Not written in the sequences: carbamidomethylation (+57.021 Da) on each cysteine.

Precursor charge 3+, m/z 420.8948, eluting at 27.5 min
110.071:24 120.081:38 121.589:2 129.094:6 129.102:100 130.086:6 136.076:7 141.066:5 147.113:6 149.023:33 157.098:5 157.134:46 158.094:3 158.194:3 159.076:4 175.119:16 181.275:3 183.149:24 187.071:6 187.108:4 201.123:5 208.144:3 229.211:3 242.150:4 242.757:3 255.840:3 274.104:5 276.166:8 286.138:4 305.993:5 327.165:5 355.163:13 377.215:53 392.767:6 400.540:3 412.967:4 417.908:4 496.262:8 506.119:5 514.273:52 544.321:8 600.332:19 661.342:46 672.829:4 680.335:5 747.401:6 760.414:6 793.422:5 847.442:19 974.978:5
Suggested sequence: KVGESVFHTTR
Probability: 99%
PTMs: none | Backbone bonds with an ion: 7 of 10 | Protein match: NADH dehydrogenase [ubiquinone] 1 alpha subcomplex subunit 13 (NDUFA13, Q9P0J0) | Species: Homo sapiens | Neutral mass: 1259.663 Da | Order not fixed by the main ion series: K1-E4
Marked peaks: {"110.071": "Imm-H", "120.081": "Imm-F", "129.102": "int(VG-CO)", "157.098": "int(VG)", "158.094": "y1-NH3", "159.076": "int(GE-CO)", "175.119": "y1", "187.071": "int(GE)", "187.108": "int(SV)", "274.104": "int(GES)", "276.166": "y2", "286.138": "int(VGE)", "377.215": "y3", "496.262": "y4-H2O", "514.273": "y4", "600.332": "b6", "661.342": "y5", "747.401": "b7", "760.414": "y6", "847.442": "y7"}

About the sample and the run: The specimen is from Homo sapiens. The peptide ions were fragmented by HCD.